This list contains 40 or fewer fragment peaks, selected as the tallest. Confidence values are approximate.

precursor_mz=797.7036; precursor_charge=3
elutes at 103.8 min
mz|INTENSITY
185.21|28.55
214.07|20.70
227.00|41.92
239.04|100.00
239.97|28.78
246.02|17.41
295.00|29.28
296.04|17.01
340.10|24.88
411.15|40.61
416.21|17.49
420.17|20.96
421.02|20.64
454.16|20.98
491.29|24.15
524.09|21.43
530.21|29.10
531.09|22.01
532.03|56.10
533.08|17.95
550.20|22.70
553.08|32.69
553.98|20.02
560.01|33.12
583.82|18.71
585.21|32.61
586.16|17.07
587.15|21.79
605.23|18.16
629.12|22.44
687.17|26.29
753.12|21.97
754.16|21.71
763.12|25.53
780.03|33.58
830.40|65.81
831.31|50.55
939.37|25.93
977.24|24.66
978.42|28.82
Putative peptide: TM[Oxidation]GEWHDQADNIFPELAACVK (confidence 50%)
Annotation: 246.02 [y2+], 420.17 [y4+], 491.29 [y5+], 830.40 [y8+], 585.21 [b10-H2O++ or y16-H2O+++], 977.24 [y9+ or b17-H2O++]

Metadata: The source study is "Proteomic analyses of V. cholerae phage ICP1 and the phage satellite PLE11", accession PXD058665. Species in the dataset: Vibrio cholerae O1 biovar El Tor str. N16961 and Vibrio phage ICP1_2006_E. Sample details: strain: ICP1_2006_Dha_E deltaCRISPR deltacas2-3; material: purified ICP1 virions; genotype: PLE-negative host; treatment: infection with ICP1_2006_Dha_E deltaCRISPR deltacas2-3 at MOI 2.5. Proteins were digested with trypsin. Run on Orbitrap Fusion Lumos, fragmented with HCD. Expect fragment mass errors of up to 0.5 m/z.